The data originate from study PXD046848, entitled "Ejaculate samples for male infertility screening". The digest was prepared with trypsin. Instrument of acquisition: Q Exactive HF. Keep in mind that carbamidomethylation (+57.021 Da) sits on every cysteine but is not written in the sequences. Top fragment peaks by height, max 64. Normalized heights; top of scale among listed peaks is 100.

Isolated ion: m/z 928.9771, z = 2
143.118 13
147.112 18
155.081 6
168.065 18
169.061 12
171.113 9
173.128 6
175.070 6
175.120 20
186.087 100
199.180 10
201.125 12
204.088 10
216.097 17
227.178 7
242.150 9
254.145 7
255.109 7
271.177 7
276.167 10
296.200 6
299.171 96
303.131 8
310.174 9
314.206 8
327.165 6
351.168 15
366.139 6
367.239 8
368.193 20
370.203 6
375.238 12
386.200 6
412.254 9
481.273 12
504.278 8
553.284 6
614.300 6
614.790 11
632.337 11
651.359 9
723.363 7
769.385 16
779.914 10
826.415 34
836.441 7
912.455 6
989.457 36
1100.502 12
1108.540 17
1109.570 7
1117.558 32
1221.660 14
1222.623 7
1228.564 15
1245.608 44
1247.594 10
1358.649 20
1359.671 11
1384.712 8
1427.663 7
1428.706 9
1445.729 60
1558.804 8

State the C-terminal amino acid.
Arginine, R.

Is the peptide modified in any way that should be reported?
Nope.

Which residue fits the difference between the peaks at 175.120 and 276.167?
Observed 101.047, residue mass 101.048, matched to threonine (T).

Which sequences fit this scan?
GQLISIQQYGHQEVTR (prob. 0.99)

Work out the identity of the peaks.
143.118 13 ?
147.112 18 ?
155.081 6 ?
168.065 18 ?
169.061 12 b2-NH3
171.113 9 ?
173.128 6 int(IS-CO)
175.070 6 ?
175.120 20 y1
186.087 100 b2
199.180 10 int(LI-CO)
201.125 12 int(IS)
204.088 10 ?
216.097 17 ?
227.178 7 int(LI)
242.150 9 int(QL)
254.145 7 ?
255.109 7 ?
271.177 7 a3
276.167 10 y2
296.200 6 int(LIS-H2O)
299.171 96 b3
303.131 8 ?
310.174 9 ?
314.206 8 int(LIS)
327.165 6 ?
351.168 15 ?
366.139 6 ?
367.239 8 ?
368.193 20 ?
370.203 6 ?
375.238 12 y3
386.200 6 ?
412.254 9 b4
481.273 12 b5-H2O
504.278 8 y4
553.284 6 ?
614.300 6 y10-H2O(2+)
614.790 11 y10-NH3(2+)
632.337 11 y5
651.359 9 ?
723.363 7 y12(2+)
769.385 16 y6
779.914 10 y13(2+)
826.415 34 y7
836.441 7 y14(2+)
912.455 6 ?
989.457 36 ?
1100.502 12 y9-NH3
1108.540 17 ?
1109.570 7 ?
1117.558 32 y9
1221.660 14 ?
1222.623 7 ?
1228.564 15 y10-NH3
1245.608 44 y10
1247.594 10 ?
1358.649 20 ?
1359.671 11 ?
1384.712 8 ?
1427.663 7 ?
1428.706 9 y12-NH3
1445.729 60 y12
1558.804 8 y13